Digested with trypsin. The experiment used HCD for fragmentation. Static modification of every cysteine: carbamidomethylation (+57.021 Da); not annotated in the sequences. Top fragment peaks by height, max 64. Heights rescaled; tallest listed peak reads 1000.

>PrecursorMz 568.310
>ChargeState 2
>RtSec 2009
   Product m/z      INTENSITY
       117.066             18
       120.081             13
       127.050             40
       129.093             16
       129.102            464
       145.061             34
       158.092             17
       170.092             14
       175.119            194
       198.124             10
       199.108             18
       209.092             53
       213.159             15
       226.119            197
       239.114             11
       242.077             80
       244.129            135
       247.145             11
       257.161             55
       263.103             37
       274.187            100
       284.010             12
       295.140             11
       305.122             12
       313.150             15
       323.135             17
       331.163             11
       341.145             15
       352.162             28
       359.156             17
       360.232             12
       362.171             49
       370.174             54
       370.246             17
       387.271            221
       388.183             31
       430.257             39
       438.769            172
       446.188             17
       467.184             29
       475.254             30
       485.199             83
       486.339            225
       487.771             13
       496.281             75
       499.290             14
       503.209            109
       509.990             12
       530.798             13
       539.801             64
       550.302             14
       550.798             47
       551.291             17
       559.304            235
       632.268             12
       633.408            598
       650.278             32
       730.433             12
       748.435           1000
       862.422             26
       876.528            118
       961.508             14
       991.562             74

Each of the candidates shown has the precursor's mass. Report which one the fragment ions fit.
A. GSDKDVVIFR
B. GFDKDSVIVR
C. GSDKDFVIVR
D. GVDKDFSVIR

C. The matched b and y ions number 12 for A, 8 for B, 16 for C and 4 for D.

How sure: near certain, 99%
Labelled peaks:
* 748.435 = y6
* 633.408 = y5
* 559.304 = parent-18^2
* 486.339 = y4
* 387.271 = y3
* 175.119 = y1
* 438.769 = y7^2
* 244.129 = internal DK
* 876.528 = y7
* 503.209 = b5
* 274.187 = y2
* 485.199 = b5-18
* 242.077 = b3-18
* 496.281 = y8^2
* 991.562 = y8
* 539.801 = y9^2
* 257.161 = y2-17
* 370.174 = b4-18
* 362.171 = internal DFV
* 127.050 = b2-18
* 430.257 = y7-17^2
* 263.103 = internal DF
* 145.061 = b2
* 650.278 = b6
* 388.183 = b4
* 475.254 = internal DFVI
* 117.066 = a2
* 158.092 = y1-17
* 359.156 = internal DKD
* 370.246 = y3-17
* 446.188 = internal SDKD
* 313.150 = internal SDK-18
* 213.159 = internal VI
* 961.508 = b9
* 487.771 = y8-17^2
* 530.798 = y9-18^2
* 120.081 = imm. F
* 632.268 = b6-18
* 247.145 = internal FV
* 331.163 = internal SDK